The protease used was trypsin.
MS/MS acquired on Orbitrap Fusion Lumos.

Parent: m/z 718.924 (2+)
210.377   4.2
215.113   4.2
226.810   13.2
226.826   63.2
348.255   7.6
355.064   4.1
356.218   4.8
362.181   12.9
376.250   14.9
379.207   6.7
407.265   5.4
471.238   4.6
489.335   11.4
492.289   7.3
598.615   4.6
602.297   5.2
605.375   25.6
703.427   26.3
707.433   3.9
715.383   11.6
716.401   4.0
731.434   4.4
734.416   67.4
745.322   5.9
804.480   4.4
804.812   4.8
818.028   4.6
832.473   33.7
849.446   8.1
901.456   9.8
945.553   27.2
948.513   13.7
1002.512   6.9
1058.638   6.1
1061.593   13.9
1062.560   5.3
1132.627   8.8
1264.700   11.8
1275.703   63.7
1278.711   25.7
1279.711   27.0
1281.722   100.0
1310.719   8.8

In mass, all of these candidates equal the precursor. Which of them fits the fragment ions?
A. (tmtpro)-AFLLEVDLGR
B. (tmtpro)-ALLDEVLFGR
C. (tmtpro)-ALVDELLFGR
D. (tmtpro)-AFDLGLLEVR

Choice C ((tmtpro)-ALVDELLFGR). Matched b and y fragment ions: 2 for A, 8 for B, 13 for C and 2 for D.

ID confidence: 99%
What each peak is: 215.11 -> y2-NH3, 348.26 -> a1, 356.22 -> int. ELL, 362.18 -> y3-NH3, 376.25 -> b1, 379.21 -> y3, 489.34 -> b2, 492.29 -> y4, 605.38 -> y5, 703.43 -> b4, 716.40 -> y6-H2O, 734.42 -> y6, 804.48 -> a5, 832.47 -> b5, 849.45 -> y7, 945.55 -> b6, 948.51 -> y8, 1058.64 -> b7, 1061.59 -> y9